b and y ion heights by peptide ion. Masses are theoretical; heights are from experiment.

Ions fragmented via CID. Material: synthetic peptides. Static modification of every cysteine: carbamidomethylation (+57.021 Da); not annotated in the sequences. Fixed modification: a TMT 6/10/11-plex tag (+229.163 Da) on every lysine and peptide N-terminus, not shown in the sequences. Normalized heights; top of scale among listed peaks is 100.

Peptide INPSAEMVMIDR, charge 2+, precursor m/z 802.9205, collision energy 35
290.146 1 y2
343.254 36 b1
403.230 2 y3
457.297 56 b2
534.270 10 y4
554.350 3 b3
574.776 1 y10 2+
631.797 2 y11 2+
633.339 7 y5
641.382 9 b4
712.419 12 b5
764.379 30 y6
841.462 49 b6
893.422 8 y7
964.459 10 y8
972.502 26 b7
1051.491 12 y9
1071.571 32 b8
1148.544 100 y10
1202.611 21 b9
1262.587 92 y11
1315.695 7 b10
1430.722 51 b11

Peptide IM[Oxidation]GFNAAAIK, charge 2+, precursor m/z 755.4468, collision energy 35
343.254 62 b1
376.276 100 y1
489.360 51 y2
490.290 15 b2
547.311 9 b3
560.397 51 y3
631.434 48 y4
694.380 18 b4
702.471 36 y5
808.422 19 b5
816.514 39 y6
879.460 21 b6
950.497 31 b7
963.582 14 y7
1020.604 48 y8
1021.534 51 b8
1134.618 59 b9
1167.639 40 y9

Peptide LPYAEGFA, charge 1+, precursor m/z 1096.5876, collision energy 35
343.254 25 b1
423.187 1 y4
440.307 2 b2
494.225 3 y5
603.370 23 b3
657.288 2 y6
674.407 36 b4
754.341 100 y7
803.450 90 b5
860.472 45 b6
1007.540 93 b7

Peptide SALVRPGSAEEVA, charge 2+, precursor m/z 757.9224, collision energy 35
317.202 4 b1
318.166 2 y3
388.239 6 b2
499.303 3 b8 2+
501.323 11 b3
507.764 2 y10 2+
518.246 1 y5
534.822 2 b9 2+
599.343 26 b10 2+
600.392 13 b4
605.278 2 y6
662.299 14 y7
663.864 100 b11 2+
713.399 55 b12 2+
915.453 5 y9
1014.521 8 y10
1127.605 4 y11
1197.679 2 b10
1198.643 6 y12
1326.721 3 b11